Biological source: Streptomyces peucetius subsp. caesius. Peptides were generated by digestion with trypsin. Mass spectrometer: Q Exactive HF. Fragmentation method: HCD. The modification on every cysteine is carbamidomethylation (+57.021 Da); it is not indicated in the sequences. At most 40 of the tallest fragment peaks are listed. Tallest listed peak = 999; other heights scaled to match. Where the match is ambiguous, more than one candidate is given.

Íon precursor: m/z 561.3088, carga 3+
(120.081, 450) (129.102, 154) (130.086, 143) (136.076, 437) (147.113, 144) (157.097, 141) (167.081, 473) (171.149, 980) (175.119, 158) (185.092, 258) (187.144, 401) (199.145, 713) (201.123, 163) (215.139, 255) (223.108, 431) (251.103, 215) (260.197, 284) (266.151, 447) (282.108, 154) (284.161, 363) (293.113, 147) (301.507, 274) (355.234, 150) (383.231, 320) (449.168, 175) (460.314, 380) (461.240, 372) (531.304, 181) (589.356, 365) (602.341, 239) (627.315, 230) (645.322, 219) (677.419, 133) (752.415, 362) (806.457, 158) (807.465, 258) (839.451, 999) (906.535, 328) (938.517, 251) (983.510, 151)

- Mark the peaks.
  147.113 is y1 +K, 260.197 is y2 +L, 187.144 is y3(2+) +L, 460.314 is y4 +S, 589.356 is y5 +E, 752.415 is y6 +Y, 839.451 is y7 +S, 938.517 is y8 +V, 199.145 is b2 +VV, 461.240 is b4 +FD, 645.322 is b6 +PS, 129.102 is y1-H2O, 130.086 is y1-NH3, 602.341 is y11-H2O(2+), 627.315 is b6-H2O, 171.149 is a2, 157.097 is internal PS-CO, 167.081 is internal PS-H2O, 185.092 is internal PS, 201.123 is internal SL, 223.108 is internal SY-CO, 251.103 is internal SY, 266.151 is internal PSV-H2O, 284.161 is internal PSV, 293.113 is internal YE, 383.231 is internal PSVV, 120.081 is imm F, 136.076 is imm Y

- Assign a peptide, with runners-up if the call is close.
  VVFDPSVVSYESLLK - confident

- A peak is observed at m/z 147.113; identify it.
  m/z 147.113 represents y1, namely the last residue (K), charge 1+.